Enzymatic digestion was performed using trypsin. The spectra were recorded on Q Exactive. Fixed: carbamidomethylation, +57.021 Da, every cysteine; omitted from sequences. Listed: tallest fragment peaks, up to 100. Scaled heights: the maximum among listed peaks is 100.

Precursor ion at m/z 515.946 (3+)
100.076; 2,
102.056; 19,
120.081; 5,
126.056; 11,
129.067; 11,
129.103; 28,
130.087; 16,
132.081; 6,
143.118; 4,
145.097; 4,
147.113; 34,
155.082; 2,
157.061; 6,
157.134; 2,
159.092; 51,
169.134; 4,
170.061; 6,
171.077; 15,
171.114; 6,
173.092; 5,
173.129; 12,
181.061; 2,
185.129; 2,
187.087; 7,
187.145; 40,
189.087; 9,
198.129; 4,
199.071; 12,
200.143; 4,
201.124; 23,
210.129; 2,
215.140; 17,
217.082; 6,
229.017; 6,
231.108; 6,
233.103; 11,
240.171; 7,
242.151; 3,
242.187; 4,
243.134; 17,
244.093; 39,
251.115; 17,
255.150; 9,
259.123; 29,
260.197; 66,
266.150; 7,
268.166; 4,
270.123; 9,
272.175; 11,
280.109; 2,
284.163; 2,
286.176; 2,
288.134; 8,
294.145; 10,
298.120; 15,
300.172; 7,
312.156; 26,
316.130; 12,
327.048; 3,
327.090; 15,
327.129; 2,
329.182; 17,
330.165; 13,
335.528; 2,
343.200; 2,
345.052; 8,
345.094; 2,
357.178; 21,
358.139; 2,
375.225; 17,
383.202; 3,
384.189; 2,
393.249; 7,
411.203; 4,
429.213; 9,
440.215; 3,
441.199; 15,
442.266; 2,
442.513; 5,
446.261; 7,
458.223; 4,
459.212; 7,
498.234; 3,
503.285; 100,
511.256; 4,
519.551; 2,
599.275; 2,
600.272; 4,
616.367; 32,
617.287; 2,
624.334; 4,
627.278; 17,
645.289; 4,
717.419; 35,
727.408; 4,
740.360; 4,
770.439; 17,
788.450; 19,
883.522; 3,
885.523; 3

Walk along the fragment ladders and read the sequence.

Precursor m/z 515.946 at 3+ works out to 1544.816 Da neutral mass.

Beginning at water plus a proton (19.018), read the y ions from the C-terminus:
y1 147.113: +128.095 = K
y2 260.197: +113.084 = L/I
y3 375.225: +115.028 = D
y4 446.261: +71.036 = A
y5 503.285: +57.024 = G
y6 616.367: +113.082 = L/I
y7 717.419: +101.052 = T
y8 788.450: +71.031 = A
Taking the last y ion from MH+ leaves 757.37 = a gap, not read here

For the b series, read from the N-terminus and start from a proton (1.007):
b2 217.082: +216.075 = a gap, perhaps D + T, or E + S
b3 330.165: +113.083 = L/I
b4 459.212: +129.047 = E
b5 645.289: +186.077 = W

Between the cleavages of b 645.289 and y 788.450, by the precursor mass: 113.09 = L/I

Combined: <gap 216.075>LEWLATLGADLK. These steps give only the mass of each gap. L is written for L/I.

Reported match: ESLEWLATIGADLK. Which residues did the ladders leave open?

Gap 216.075 -> ES (216.075)
The peptide's calculated mass is 1544.809 Da.

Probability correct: 99%
Matched peaks: 147.113 y1; 260.197 y2; 375.225 y3; 446.261 y4; 503.285 y5; 616.367 y6; 717.419 y7; 788.450 y8; 217.082 b2; 330.165 b3; 459.212 b4; 645.289 b5; 129.103 y1-H2O; 130.087 y1-NH3; 242.187 y2-H2O; 300.172 y6-NH3++; 770.439 y8-H2O; 883.522 y9-H2O; 442.266 y9-H2O++; 199.071 b2-H2O; 312.156 b3-H2O; 441.199 b4-H2O; 627.278 b5-H2O; 740.360 b6-H2O; 102.056 a1; 189.087 a2; 129.067 GA internal; 143.118 IG-CO internal; 145.097 AT-CO internal; 155.082 AT-H2O internal; 157.134 LA-CO internal; 171.114 IG internal; 173.092 AT internal; 173.129 SL-CO internal; 185.129 LA internal; 187.145 TI-CO internal; 201.124 SL internal; 215.140 TI internal; 242.151 IGA internal; 243.134 LE internal; 244.093 GAD internal; 268.166 LAT-H2O internal; 286.176 LAT internal; 288.134 EW-CO internal; 298.120 EW-H2O internal; 316.130 EW internal; 343.200 ATIG internal; 357.178 IGAD internal; 411.203 LEW-H2O internal; 429.213 LEW internal; 159.092 Imm-W